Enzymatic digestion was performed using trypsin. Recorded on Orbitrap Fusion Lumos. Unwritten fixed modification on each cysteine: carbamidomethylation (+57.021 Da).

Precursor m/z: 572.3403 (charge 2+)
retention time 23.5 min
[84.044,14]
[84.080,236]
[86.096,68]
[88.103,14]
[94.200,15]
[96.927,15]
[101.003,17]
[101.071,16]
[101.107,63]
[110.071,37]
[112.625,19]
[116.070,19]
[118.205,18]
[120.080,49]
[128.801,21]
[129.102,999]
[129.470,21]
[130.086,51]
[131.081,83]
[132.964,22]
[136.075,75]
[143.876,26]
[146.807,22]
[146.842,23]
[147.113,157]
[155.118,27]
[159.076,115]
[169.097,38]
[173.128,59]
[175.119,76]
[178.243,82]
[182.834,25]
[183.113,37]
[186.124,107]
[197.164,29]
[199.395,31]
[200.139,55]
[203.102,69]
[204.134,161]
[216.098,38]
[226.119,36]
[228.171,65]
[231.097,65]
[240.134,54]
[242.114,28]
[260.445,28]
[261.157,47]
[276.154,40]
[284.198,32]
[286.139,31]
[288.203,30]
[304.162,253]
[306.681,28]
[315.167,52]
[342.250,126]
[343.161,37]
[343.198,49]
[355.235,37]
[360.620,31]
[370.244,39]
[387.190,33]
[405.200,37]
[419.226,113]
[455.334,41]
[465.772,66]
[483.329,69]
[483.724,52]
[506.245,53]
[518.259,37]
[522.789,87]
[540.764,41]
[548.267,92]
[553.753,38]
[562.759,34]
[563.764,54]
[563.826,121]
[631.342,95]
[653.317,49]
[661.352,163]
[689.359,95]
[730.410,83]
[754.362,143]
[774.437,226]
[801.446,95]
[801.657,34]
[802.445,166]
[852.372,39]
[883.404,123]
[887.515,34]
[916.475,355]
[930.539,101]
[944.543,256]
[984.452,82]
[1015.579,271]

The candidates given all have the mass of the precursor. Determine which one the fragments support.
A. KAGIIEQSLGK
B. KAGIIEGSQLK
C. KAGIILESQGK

Which one? C, KAGIILESQGK. The matched b and y ions number 10 for A, 9 for B and 12 for C.

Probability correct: 99%
Labelled peaks: 129.102 (y(1)-H2O); 1015.579 (y(10)); 944.543 (y(9)); 84.080 (Imm-K-NH3); 774.437 (y(7)); 661.352 (y(6)); 204.134 (y(2)); 147.113 (y(1)); 342.250 (a(4)); 563.826 (precursor-NH3^2); 419.226 (y(4)); 186.124 (y(2)-H2O); 548.267 (y(5)); 483.329 (b(5)); 86.096 (Imm-L/I); 101.107 (a(1)); 200.139 (b(2)); 240.134 (b(3)-NH3); 315.167 (y(3)-NH3); 130.086 (y(1)-NH3); 455.334 (a(5)); 370.244 (b(4)); 355.235 (AGII internal); 183.113 (b(2)-NH3); 887.515 (y(8)); 284.198 (GII internal); 101.071 (Imm-Q); 84.044 (Imm-E-H2O)
Probable second peptide in the scan: VKDAVIVDER, charge 2, m/z 572.32; its peaks: 175.119 (y(1)); 228.171 (b(2)); 304.162 (y(2)); 343.198 (b(3)); 518.259 (y(4)); 631.342 (y(5)); 730.410 (y(6)); 801.446 (y(7)); 916.475 (y(8))